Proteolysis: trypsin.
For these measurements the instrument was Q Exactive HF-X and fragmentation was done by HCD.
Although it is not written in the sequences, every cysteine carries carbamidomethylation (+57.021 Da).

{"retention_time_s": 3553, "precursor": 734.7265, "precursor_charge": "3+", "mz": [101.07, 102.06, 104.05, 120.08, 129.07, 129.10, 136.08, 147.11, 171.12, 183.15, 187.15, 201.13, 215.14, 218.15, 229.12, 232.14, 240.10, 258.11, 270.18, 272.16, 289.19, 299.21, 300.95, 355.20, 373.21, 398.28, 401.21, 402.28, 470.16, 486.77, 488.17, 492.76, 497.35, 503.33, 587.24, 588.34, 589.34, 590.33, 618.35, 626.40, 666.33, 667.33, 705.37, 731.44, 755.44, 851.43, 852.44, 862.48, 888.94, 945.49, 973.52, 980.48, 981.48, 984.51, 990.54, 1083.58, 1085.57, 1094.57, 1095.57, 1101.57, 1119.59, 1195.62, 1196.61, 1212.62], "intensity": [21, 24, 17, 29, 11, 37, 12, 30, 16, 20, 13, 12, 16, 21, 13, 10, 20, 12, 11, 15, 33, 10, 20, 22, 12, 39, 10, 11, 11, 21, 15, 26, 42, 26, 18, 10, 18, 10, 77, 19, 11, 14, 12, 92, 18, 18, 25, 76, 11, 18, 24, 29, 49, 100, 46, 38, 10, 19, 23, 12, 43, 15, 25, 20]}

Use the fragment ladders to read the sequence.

Since the precursor at m/z 734.7265 has charge 3+, its neutral mass is 2201.158 Da.

Stepping through the y ions from the C-terminus, beginning from water plus a proton (19.018):
y1 147.11: +128.09 = K
y2 218.15: +71.04 = A
y3 289.19: +71.04 = A
y4 402.28: +113.09 = L/I
y5 503.33: +101.05 = T
y6 618.35: +115.02 = D
y7 731.44: +113.09 = L/I
y8 862.48: +131.04 = M
y9 990.54: +128.06 = Q
y10 1119.59: +129.05 = a gap consistent with E
Final y -> MH+: 1082.57 = an unread stretch

For the b series, read from the N-terminus and start from a proton (1.007):
b 299.21: +298.20 = an unread stretch
b 398.28: +99.07 = V
b 497.35: +99.07 = V
b 626.40: +129.05 = E
b 755.44: +129.04 = E
b 984.51: +229.07 = perhaps D + N (order unknown)
b 1083.58: +99.07 = V
b 1212.62: +129.04 = a gap consistent with E

Partial sequence: [gap 298.20]VVEE[gap 229.07]V[gap 129.04]QMLDTLAAK. Each L may be isoleucine.

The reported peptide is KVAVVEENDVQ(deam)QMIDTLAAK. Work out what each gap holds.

- KVA: calculated 298.200, observed 298.20
- ND: calculated 229.070, observed 229.07
- Q(deam): calculated 129.043, observed 129.04
Total: 2201.125 Da calculated, 2201.158 Da from the precursor.

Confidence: firm
Peak annotations:
984.51 b9
731.44 y7
618.35 y6
862.48 y8
990.54 y9
1119.59 y10
497.35 b5
398.28 b4
1083.58 b10
129.10 y1-H2O
289.19 y3
147.11 y1
503.33 y5
492.76 b9^2
102.06 E immonium
973.52 y9-NH3
486.77 y9-H2O^2
218.15 y2
101.07 Q immonium
1212.62 b11
626.40 b6
755.44 b7
104.05 M immonium
171.12 internal VA
215.14 internal TL
272.16 y3-NH3
488.17 internal EEND
187.15 internal TL-CO
229.12 internal VE
201.13 y2-NH3
258.11 internal Q(deam)Q
1101.57 y10-H2O
402.28 y4
270.18 internal VAV
401.21 internal DTLA
299.21 b3